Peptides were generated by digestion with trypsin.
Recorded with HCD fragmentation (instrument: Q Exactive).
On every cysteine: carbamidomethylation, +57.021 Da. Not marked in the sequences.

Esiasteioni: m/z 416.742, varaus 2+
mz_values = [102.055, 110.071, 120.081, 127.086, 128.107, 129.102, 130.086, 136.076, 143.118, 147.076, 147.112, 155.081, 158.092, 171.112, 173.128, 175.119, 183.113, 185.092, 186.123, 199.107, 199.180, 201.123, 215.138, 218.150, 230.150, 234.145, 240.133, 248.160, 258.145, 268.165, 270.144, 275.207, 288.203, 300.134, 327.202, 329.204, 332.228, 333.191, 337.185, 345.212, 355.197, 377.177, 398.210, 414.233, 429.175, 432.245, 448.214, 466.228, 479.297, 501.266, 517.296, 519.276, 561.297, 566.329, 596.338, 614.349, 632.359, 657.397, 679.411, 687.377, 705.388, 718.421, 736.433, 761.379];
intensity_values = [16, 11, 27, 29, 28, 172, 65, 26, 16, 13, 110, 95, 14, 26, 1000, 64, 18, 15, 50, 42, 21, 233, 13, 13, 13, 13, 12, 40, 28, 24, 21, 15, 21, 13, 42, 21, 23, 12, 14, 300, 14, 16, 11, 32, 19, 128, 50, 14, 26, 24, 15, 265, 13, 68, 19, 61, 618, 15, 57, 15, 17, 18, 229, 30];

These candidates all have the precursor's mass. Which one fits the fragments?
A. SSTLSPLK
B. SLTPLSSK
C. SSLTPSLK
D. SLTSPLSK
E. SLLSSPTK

The answer is E. b and y ions matched in the spectrum: 1 for A, 4 for B, 1 for C, 4 for D and 7 for E.

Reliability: 0.99
Matched peaks:
147.112,y1
248.160,y2
345.212,y3
432.245,y4
519.276,y5
632.359,y6
201.123,b2
129.102,y1-H2O
130.086,y1-NH3
230.150,y2-H2O
327.202,y3-H2O
414.233,y4-H2O
501.266,y5-H2O
614.349,y6-H2O
183.113,b2-H2O
173.128,a2
171.112,int PT-CO
185.092,int SP
199.107,int PT